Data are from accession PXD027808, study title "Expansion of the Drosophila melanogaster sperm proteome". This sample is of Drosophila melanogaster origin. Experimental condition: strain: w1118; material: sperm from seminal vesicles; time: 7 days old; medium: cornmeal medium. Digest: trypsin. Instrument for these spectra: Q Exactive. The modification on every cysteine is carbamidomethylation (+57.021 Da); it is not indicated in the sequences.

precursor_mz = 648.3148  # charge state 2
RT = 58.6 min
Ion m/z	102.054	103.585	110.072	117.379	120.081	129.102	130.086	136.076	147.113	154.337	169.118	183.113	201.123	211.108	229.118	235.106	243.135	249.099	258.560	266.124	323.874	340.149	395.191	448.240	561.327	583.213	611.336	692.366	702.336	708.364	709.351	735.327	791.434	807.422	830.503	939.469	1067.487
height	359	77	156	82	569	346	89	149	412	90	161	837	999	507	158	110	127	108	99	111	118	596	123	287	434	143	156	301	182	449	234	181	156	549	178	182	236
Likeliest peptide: EVEM[Oxidation]VMLDSVK (confidence 55%); EVEMVM[Oxidation]LDSVK (confidence 45%)
From protein: Dynein, axonemal, heavy chain 3, isoform D (Dnah3, Q9VZ77); Protein positions: 1473-1483
Fragment ions for the first candidate: y1 at 147.113, y4 at 448.240, y5 at 561.327, y6 at 692.366, y7 at 791.434, b2 at 229.118, y1-H2O at 129.102, y1-NH3 at 130.086, b2-H2O at 211.108, b3-H2O at 340.149, a1 at 102.054, a2 at 201.123